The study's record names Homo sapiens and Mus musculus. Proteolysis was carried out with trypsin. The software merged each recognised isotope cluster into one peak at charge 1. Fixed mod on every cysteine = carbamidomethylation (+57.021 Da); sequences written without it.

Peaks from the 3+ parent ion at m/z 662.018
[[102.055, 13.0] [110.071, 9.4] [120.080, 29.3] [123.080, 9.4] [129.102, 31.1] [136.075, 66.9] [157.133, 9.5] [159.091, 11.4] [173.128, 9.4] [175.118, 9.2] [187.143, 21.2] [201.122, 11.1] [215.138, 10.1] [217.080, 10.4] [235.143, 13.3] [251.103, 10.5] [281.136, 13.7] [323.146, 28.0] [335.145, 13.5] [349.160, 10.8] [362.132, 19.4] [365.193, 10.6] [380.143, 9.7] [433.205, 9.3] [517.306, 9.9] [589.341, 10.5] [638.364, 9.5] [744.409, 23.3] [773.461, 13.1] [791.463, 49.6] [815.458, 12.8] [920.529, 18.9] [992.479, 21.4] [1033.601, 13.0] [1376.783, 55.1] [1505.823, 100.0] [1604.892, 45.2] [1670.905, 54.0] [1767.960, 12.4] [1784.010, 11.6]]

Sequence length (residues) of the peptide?
A total of 17 residues.

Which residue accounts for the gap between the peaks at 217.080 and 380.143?
Observed difference: 163.063. Matching residue: tyrosine (Y). Residue mass: 163.063.

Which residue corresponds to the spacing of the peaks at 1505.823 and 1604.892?
Difference 99.069, in line with valine (V) (residue mass 99.068).

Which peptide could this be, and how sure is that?
ESYVETELIFALAKTNR
How sure: 99%

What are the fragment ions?
mz,ion
102.06,a1
120.08,immonium F
136.08,immonium Y
175.12,y1
217.08,b2
251.10,int SY
362.13,b3-H2O
380.14,b3
517.31,y9²⁺
589.34,y5
638.36,y11²⁺
744.41,y13-H2O²⁺
773.46,y7
920.53,y8
1033.60,y9
1376.78,y12
1505.82,y13
1604.89,y14
1767.96,y15

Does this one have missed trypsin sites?
1 missed, following K14.